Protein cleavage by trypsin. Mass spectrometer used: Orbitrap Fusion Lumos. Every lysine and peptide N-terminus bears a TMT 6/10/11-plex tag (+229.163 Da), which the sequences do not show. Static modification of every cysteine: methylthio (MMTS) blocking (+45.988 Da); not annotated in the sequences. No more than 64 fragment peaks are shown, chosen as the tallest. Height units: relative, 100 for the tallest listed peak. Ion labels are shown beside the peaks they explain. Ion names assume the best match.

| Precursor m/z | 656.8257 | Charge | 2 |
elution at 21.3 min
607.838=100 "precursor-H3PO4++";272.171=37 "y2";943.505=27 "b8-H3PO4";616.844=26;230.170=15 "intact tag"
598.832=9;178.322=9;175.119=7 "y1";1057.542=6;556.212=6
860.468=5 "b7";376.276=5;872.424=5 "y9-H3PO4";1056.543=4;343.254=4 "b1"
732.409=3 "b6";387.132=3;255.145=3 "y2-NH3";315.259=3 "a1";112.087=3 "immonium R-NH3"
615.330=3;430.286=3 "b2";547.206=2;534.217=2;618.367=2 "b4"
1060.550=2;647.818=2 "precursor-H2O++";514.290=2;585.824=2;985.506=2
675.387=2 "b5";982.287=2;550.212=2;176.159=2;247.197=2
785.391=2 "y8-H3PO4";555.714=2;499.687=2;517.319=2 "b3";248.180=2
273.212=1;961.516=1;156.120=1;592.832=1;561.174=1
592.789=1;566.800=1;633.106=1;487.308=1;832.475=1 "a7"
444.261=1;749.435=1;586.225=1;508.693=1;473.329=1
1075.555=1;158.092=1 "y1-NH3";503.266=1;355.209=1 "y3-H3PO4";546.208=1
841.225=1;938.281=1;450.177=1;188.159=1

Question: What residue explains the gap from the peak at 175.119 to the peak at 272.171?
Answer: The gap amounts to 97.052; the matching residue is proline (P) at residue mass 97.053.

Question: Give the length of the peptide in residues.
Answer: 10 residues long.

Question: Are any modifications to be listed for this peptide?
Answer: Yes, list phosphorylation on T8.

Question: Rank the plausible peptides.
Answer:
  LSSTGGQT(+79.97)PR (99%)

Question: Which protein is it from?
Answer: Protein IWS1 homolog (Iws1, Q8C1D8), residues 665 to 674.

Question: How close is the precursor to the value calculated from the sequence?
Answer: m/z calculated: 656.8266. Resulting error: -1.4 ppm.